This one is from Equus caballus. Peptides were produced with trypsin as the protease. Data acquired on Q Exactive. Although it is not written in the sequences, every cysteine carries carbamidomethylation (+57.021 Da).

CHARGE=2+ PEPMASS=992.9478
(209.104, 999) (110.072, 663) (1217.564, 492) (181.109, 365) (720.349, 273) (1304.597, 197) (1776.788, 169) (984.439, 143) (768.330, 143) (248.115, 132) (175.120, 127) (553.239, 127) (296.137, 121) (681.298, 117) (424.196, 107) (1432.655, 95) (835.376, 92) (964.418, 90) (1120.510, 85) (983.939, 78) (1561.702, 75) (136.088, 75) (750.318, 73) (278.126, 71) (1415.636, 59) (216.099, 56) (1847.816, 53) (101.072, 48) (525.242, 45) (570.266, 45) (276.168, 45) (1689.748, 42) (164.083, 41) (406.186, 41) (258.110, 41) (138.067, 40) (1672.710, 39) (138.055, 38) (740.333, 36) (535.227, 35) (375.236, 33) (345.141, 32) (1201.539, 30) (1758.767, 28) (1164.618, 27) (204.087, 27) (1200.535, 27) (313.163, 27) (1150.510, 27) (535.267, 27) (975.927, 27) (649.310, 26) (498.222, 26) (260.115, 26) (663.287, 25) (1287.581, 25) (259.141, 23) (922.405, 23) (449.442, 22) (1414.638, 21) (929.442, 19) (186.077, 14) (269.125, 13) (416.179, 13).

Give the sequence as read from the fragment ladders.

The precursor at m/z 992.9478, charge 2+, has a neutral mass of 1983.881 Da.

y series, reading in from the C-terminus, initial value water plus a proton (19.018):
y1 175.120: +156.102 = R
y2 276.168: +101.048 = T
y3 375.236: +99.068 = V
y4 535.267: +160.031 = C(+57.02)
y5 649.310: +114.043 = N
y6 720.349: +71.039 = A
y7 835.376: +115.027 = D
y8 964.418: +129.042 = E
y 1120.510: +156.092 = a gap (could be R, or G + V, in either order)
y 1217.564: +97.054 = P
y 1304.597: +87.033 = S
y 1432.655: +128.058 = Q
y 1561.702: +129.047 = E
y 1689.748: +128.046 = Q
y 1776.788: +87.040 = S
y 1847.816: +71.028 = A
MH+ exceeds the last y ion by 137.07, corresponding to H

b ions, from the N-terminus, starting at a proton (1.007):
b2 209.104: +208.097 = a gap (could be A + H, in either order)
b3 296.137: +87.033 = S
b4 424.196: +128.059 = Q
b5 553.239: +129.043 = E
b6 681.298: +128.059 = Q
b7 768.330: +87.032 = S
b9 922.405: +154.075 = a gap (could be G + P, in either order)
b11 1150.510: +228.105 = a gap (could be D + L/I, or E + V, or M + P, or N + N, in either order)

The complement of y 1120.510 lies 57.02 from b 922.405: G
The complement of y 964.418 lies 99.07 from b 922.405: V

Match = HASQEQSPGVEDANCVTR, mass (calc.) = 1983.870 Da.

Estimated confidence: almost certain, 99%
Fragment assignments: 101.072 (immonium Q), 110.072 (immonium H), 175.120 (y1), 181.109 (a2), 209.104 (b2), 216.099 (int SQ), 258.110 (int QE), 259.141 (y2-17), 276.168 (y2), 278.126 (b3-18), 296.137 (b3), 345.141 (int SQE), 375.236 (y3), 406.186 (b4-18), 416.179 (int ASQE), 424.196 (b4), 498.222 (int PGVED), 525.242 (a5), 535.227 (b5-18), 535.267 (y4), 553.239 (b5), 649.310 (y5), 663.287 (b6-18), 681.298 (b6), 720.349 (y6), 740.333 (a7), 750.318 (b7-18), 768.330 (b7), 835.376 (y7), 922.405 (b9), 964.418 (y8), 983.939 (p-18(2+)), 984.439 (p-17(2+)), 1120.510 (y10), 1150.510 (b11), 1200.535 (y11-17), 1201.539 (y11-17 13C), 1217.564 (y11), 1287.581 (y12-17), 1304.597 (y12), 1414.638 (y13-18), 1415.636 (y13-17), 1432.655 (y13), 1561.702 (y14), 1689.748 (y15), 1758.767 (y16-18), 1776.788 (y16), 1847.816 (y17)